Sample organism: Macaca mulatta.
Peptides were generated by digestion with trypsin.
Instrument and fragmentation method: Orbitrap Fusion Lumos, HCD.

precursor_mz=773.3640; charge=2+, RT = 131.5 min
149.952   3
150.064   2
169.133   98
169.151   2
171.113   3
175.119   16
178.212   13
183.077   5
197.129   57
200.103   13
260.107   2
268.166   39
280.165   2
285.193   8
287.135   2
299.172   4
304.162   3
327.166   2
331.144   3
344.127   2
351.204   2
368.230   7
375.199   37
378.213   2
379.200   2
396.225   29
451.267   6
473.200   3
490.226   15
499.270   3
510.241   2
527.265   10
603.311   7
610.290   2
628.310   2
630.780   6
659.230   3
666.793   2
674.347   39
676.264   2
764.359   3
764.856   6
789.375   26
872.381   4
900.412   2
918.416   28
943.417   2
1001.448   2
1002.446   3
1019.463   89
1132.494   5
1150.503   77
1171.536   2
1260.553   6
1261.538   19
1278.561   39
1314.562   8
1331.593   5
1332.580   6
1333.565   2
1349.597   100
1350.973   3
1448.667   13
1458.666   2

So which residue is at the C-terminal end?
R = arginine.

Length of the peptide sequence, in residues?
Residues: 14.

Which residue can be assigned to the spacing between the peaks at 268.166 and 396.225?
Here the gap is 128.059, a match for glutamine (Q) with its residue mass of 128.059.

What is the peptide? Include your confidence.
PVAQMTEDAIDAER
Estimated confidence: very strong

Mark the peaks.
* 175.119 = y1
* 304.162 = y2
* 375.199 = y3
* 490.226 = y4
* 603.311 = y5
* 674.347 = y6
* 789.375 = y7
* 918.416 = y8
* 1019.463 = y9
* 510.241 = y9^2
* 1150.503 = y10
* 1278.561 = y11
* 1349.597 = y12
* 1448.667 = y13
* 197.129 = b2
* 268.166 = b3
* 396.225 = b4
* 527.265 = b5
* 628.310 = b6
* 872.381 = b8
* 943.417 = b9
* 1171.536 = b11
* 287.135 = y2-NH3
* 473.200 = y4-NH3
* 900.412 = y8-H2O
* 1001.448 = y9-H2O
* 1002.446 = y9-NH3
* 1132.494 = y10-H2O
* 1260.553 = y11-H2O
* 1261.538 = y11-NH3
* 630.780 = y11-H2O^2
* 1331.593 = y12-H2O
* 1332.580 = y12-NH3
* 666.793 = y12-NH3^2
* 378.213 = b4-H2O
* 379.200 = b4-NH3
* 169.133 = a2
* 368.230 = a4
* 499.270 = a5
* 764.359 = prec-H2O^2
* 764.856 = prec-NH3^2
* 171.113 = VA internal
* 200.103 = AQ internal
* 260.107 = QM internal
* 299.172 = VAQ internal
* 331.144 = AQM internal

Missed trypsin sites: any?
No, none.